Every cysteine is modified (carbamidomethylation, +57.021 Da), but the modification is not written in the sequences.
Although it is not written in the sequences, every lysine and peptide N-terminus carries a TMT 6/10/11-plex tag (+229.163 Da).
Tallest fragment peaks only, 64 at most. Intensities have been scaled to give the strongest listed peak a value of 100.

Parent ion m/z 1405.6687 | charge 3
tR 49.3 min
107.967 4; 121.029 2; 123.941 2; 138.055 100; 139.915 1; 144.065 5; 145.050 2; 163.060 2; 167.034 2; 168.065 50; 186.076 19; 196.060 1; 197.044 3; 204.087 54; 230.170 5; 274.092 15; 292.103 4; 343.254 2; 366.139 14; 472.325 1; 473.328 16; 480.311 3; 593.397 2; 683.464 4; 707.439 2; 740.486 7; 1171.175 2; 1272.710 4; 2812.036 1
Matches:
* LHINHNN(HexNAc3Hex6NeuAc1)LTESVGPLPK as its M+1 isotope 90%
Mods: an N-glycan of composition HexNAc3Hex6NeuAc1 on N7 | Monoisotopic mass: 4212.9824 Da | Intensity explained: 93% | Bond coverage: 7 of 16 | Organism: Homo sapiens | Observed mass: 4213.984 Da (M+1 peak) | Residues the ladder does not order: H5-V12, P14-L15, P16-K17
What each peak is:
HexNAc fragment oxonium: 138.055
HexNAc fragment oxonium: 144.065
HexNAc-2H2O oxonium: 168.065
HexNAc-H2O oxonium: 186.076
HexNAc oxonium: 204.087
intact tag: 230.170
NeuAc-H2O oxonium: 274.092
NeuAc oxonium: 292.103
b1: 343.254
HexHexNAc oxonium: 366.139
y2: 473.328
b2: 480.311
b3: 593.397
y4: 683.464
b4: 707.439
y5: 740.486
Y0++: 1171.175
Y1++: 1272.710

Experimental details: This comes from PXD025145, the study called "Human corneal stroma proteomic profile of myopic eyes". In terms of species, the sample is from Homo sapiens. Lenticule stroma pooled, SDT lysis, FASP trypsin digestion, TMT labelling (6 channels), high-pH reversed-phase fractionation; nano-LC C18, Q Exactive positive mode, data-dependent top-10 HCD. The sample: run type: fraction series; material: corneal stroma tissue (surgical lenticule); clinical group: myopia; tmt channels: low myopia (3 pools) and high myopia (3 pools); fraction: fraction 11. Enzyme used for proteolysis: trypsin. Tandem mass spectra were obtained on Q Exactive by means of HCD fragmentation.